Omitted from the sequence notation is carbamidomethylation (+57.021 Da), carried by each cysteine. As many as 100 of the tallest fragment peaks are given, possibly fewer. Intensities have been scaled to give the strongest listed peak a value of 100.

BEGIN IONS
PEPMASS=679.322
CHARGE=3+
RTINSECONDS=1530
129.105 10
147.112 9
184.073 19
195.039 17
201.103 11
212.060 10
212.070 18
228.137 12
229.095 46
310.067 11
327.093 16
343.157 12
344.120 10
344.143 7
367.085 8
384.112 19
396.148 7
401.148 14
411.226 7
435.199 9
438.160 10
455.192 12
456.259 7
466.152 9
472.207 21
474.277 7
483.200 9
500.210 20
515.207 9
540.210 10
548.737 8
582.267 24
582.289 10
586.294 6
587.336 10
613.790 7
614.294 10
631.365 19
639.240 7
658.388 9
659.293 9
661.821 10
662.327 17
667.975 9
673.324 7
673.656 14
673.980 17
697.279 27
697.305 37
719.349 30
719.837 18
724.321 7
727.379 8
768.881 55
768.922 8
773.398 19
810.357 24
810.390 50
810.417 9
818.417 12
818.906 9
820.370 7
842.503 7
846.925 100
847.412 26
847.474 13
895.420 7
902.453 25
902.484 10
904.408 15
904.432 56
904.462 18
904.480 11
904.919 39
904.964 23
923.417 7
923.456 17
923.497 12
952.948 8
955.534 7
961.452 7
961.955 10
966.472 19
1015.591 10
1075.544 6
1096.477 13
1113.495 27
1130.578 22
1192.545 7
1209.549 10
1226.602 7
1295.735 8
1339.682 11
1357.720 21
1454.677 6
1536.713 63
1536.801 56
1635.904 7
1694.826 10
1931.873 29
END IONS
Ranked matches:
1. NNDGVVDRNELLDFCQK [99%]
Chemical formula: C84H134N26O31S
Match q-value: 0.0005
Order not shown by the fragments: R8-E10, C15-Q16
Peak identities:
147.112 y1
435.199 y3
582.267 y4
697.305 y5
810.390 y6
923.456 y7
661.821 y10^2+
719.349 y11^2+
768.881 y12^2+
818.417 y13^2+
846.925 y14^2+
904.432 y15^2+
961.452 y16^2+
229.095 b2
344.120 b3
401.148 b4
500.210 b5
1113.495 b10
613.790 b11^2+
1339.682 b12
1454.677 b13
895.420 y15-H2O^2+
952.948 y16-NH3^2+
212.070 b2-NH3
327.093 b3-NH3
384.112 b4-NH3
697.279 b7-NH3
1096.477 b10-NH3
548.737 b10-NH3^2+
1209.549 b11-NH3
673.324 parent-H2O^3+
673.656 parent-NH3^3+
961.955 y16^2+ isotope

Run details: Taxon: Opisthorchis viverrini. The study characterises the proteome of the larger extracellular vesicles (microvesicles pelleting at 15,000 g) released by the liver fluke Opisthorchis viverrini. Vesicles were split into surface-exposed peptides, luminal cargo and membrane-associated proteins, and each fraction was analysed by LC-MS/MS. Protease: trypsin. Instrument = TripleTOF 6600.